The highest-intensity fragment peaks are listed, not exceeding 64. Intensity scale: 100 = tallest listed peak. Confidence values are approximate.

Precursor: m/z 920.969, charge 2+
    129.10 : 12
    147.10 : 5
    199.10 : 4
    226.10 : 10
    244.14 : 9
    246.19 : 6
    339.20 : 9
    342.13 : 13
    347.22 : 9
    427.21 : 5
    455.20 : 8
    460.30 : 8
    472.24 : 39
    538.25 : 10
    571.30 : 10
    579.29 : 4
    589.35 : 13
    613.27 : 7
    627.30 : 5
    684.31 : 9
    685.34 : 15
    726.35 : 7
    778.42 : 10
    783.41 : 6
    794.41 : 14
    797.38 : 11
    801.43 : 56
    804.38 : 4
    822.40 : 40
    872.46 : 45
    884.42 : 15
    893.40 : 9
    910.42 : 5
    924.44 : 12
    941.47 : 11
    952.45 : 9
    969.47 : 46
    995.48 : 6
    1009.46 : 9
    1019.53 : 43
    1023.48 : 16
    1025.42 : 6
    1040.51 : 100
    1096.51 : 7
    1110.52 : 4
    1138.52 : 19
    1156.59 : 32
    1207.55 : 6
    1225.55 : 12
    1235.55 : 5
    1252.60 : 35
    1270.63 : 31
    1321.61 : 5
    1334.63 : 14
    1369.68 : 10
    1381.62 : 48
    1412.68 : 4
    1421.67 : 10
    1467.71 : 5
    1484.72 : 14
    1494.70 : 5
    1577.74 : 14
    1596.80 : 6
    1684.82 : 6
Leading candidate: [+57.0215]-VSLDVNHFAPDELTVK (85%); none of these (15%)
Elemental formula: C82H129N21O27; Intensity explained: 73%; From protein: Heat shock protein beta-1 (HSPB1, P04792); Taxon: Homo sapiens
Ions assigned: a(1) (129.10), b(3)-H2O (339.20), y(3) (347.22), y(4) (460.30), b(4) (472.24), b(5) (571.30), y(5) (589.35), y(11)-NH3²⁺ (627.30), b(6) (685.34), y(7)-H2O (783.41), a(7) (794.41), y(7) (801.43), b(7) (822.40), y(8) (872.46), a(8) (941.47), b(8)-NH3 (952.45), b(8) (969.47), y(9) (1019.53), b(9)-NH3 (1023.48), b(9) (1040.51), y(10) (1156.59), b(11)-NH3 (1235.55), b(11) (1252.60), y(11) (1270.63), y(12) (1369.68), b(12) (1381.62), y(13)-NH3 (1467.71), y(13) (1484.72), b(13) (1494.70), b(14)-H2O (1577.74), y(15) (1684.82)

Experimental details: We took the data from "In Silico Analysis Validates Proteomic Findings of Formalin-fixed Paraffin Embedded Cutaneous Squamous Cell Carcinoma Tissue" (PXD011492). Sample source (organism): Homo sapiens. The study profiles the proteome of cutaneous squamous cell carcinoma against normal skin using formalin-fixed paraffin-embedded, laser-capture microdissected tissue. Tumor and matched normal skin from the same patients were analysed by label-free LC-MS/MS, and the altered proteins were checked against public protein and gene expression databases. Sample conditions: material: skin tissue, formalin-fixed paraffin-embedded, laser-capture microdissected; clinical group: cutaneous squamous cell carcinoma tumor. Peptides were generated by digestion with trypsin. The spectra were recorded on LTQ Orbitrap.